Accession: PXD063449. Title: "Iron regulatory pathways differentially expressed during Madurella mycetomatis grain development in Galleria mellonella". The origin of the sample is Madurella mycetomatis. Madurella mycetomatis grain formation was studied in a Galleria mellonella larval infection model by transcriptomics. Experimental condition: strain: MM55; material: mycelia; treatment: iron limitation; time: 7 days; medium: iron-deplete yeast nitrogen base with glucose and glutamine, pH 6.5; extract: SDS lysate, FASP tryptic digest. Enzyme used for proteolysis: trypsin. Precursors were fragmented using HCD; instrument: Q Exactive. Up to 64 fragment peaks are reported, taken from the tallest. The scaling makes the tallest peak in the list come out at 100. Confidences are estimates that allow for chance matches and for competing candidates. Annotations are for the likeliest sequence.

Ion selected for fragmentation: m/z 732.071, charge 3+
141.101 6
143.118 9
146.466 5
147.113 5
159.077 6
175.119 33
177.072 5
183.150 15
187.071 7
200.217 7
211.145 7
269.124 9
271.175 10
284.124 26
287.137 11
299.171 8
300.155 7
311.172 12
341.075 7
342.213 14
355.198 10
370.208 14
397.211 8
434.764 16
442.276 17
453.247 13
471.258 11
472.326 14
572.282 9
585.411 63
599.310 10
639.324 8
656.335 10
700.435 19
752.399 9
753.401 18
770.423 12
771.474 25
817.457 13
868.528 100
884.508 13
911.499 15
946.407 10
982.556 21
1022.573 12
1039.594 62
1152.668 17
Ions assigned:
| m/z | ion |
|---|---|
| 868.528 | y_8 |
| 585.411 | y_5 |
| 1039.594 | y_10 |
| 175.119 | y_1 |
| 284.124 | int. PAD |
| 771.474 | y_7 |
| 982.556 | y_9 |
| 700.435 | y_6 |
| 1152.668 | y_11 |
| 434.764 | y_8++ |
| 911.499 | b_12 |
| 472.326 | y_4 |
| 342.213 | y_6-NH3++ |
| 453.247 | b_6-H2O |
| 1022.573 | y_10-NH3 |
| 471.258 | b_6 |
| 287.137 | b_4 |
| 271.175 | y_2-NH3 |
| 656.335 | b_9 |
| 599.310 | b_8 |
| 269.124 | b_4-H2O |
| 397.211 | int. PADL |
| 299.171 | int. AGGL |
| 187.071 | int. AD |
| 300.155 | int. ADL |
| 159.077 | b_2 |
Sequences that fit:
  ASAGLAAGGLAAMIGNPADLALIR (0.99)
Explained intensity: 72%; Backbone bonds with an ion: 15 of 23; From protein: Mitochondrial 2-oxoglutarate/malate carrier protein (MMYC01_207696, A0A175VWA6); Location: 147-170; Protein's organism: Madurella mycetomatis; Observed mass: 2193.191 Da; Order not fixed by the main ion series: A1-S2, A3-G4, L5-A6, A7-G8, L10-A12, A21-I23